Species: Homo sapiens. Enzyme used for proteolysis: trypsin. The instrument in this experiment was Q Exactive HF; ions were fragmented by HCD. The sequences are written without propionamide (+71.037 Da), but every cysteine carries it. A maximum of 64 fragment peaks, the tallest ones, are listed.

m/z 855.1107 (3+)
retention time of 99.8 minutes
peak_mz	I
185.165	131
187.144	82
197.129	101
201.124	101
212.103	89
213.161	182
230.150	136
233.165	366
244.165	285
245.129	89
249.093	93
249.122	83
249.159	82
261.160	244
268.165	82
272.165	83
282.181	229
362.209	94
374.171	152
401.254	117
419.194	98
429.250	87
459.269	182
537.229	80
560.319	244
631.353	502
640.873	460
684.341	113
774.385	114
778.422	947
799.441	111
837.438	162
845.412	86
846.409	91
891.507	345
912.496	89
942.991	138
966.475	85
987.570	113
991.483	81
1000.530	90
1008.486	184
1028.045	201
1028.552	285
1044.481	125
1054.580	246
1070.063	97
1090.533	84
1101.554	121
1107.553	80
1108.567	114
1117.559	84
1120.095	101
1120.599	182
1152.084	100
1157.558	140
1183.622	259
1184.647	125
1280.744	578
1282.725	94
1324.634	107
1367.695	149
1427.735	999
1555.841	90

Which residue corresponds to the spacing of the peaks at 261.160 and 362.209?
The separation is 101.049, consistent with threonine (T) at residue mass 101.048.

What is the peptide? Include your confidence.
IFTM(ox)GIDLTKPFEYLFATGNLR (prob. 99%)

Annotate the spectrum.
459.269 -> y4, 560.319 -> y5, 631.353 -> y6, 778.422 -> y7, 891.507 -> y8, 1054.580 -> y9, 1183.622 -> y10, 1427.735 -> y12, 1555.841 -> y13, 942.991 -> y16++, 1028.045 -> y18++, 1101.554 -> y19++, 1152.084 -> y20++, 261.160 -> b2, 362.209 -> b3, 1120.095 -> y20-CH4SO++, 233.165 -> a2, 230.150 -> TK internal, 245.129 -> PF internal, 249.093 -> TM(ox) internal, 249.122 -> FT internal, 374.171 -> PFE internal, 419.194 -> TM(ox)GI internal, 1028.552 -> y18++ M+1, 1120.599 -> y20-CH4SO++ M+1

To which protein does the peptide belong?
DNA-directed RNA polymerase I subunit RPA2 (POLR1B, Q9H9Y6), residues 419 to 440.

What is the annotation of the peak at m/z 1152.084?
Assignment for m/z 1152.084: y20++, i.e. the last 20 residues (TMGIDLTKPFEYLFATGNLR), charge 2+.